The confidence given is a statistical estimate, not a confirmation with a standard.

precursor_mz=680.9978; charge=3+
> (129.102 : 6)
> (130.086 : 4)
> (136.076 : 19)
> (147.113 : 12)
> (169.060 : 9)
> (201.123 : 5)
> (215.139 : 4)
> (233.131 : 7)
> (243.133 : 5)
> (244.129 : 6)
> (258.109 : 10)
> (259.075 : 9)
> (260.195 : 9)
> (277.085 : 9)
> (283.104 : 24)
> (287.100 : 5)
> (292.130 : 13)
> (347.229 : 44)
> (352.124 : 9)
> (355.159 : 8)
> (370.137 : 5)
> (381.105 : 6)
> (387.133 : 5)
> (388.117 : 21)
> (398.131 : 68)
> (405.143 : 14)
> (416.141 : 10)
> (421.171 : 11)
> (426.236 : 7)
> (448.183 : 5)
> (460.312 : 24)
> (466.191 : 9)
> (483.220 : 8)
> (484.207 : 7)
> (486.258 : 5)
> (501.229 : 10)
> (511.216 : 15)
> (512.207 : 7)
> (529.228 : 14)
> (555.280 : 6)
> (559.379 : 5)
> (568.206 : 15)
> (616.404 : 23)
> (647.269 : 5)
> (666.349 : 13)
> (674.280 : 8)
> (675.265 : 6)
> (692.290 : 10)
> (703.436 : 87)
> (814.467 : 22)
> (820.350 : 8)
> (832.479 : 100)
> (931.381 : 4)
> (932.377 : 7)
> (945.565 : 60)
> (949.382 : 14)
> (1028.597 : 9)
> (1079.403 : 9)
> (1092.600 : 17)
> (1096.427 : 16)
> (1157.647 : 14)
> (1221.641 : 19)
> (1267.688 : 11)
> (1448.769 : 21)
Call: EGNDLYQEM[Oxidation]IESGVISLK
Probability: 0.99
Chemical formula: C87H141N21O33S | Theoretical neutral mass: 2039.9721 Da | Precursor error: -0.3 ppm | Cleavages seen: 14 of 17 | Observed mass: 2039.972 Da | Stretches of unproven order: E1-D4
Peak identities: 832.479 = y8; 703.436 = y7; 398.131 = b4-H2O; 945.565 = y9; 347.229 = y3; 283.104 = b3-H2O; 460.312 = y4; 616.404 = y6; 814.467 = y8-H2O; 1448.769 = y13-CH4SO; 136.076 = immonium Y; 1221.641 = y11; 1092.600 = y10; 1096.427 = b9; 511.216 = b5-H2O; 568.206 = int. YQEM[Oxidation]; 1157.647 = y11-CH4SO; 405.143 = int. QEM[Oxidation]; 949.382 = b8; 529.228 = b5; 292.130 = int. YQ; 666.349 = y12-H2O 2+; 147.113 = y1; 421.171 = int. YQE; 416.141 = b4; 501.229 = a5; 692.290 = b6; 258.109 = int. QE; 260.195 = y2; 277.085 = int. EM[Oxidation]; 259.075 = int. EM[Oxidation]-H2O; 169.060 = b2-H2O; 1028.597 = y10-CH4SO; 1079.403 = b9-NH3; 674.280 = b6-H2O; 820.350 = b7; 512.207 = b5-NH3; 932.377 = b8-NH3; 129.102 = y1-H2O; 244.129 = int. SGV; 675.265 = b6-NH3; 387.133 = int. QEM[Oxidation]-H2O; 243.133 = int. IE; 201.123 = int. IS; 559.379 = y5; 287.100 = int. GND; 931.381 = b8-H2O; 130.086 = y1-NH3; 215.139 = int. IE-CO

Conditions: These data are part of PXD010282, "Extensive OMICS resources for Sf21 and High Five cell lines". The study covers Spodoptera frugiperda and Trichoplusia ni. The sample: strain: High Five; material: cells; extract: tryptic peptides, high pH reversed-phase prefractionated; method: MaxQuant Andromeda peak list, HCD FTMS. The digest was prepared with trypsin. Peaks come from MaxQuant's processed lists, in which most multiply charged fragments are given as 1+.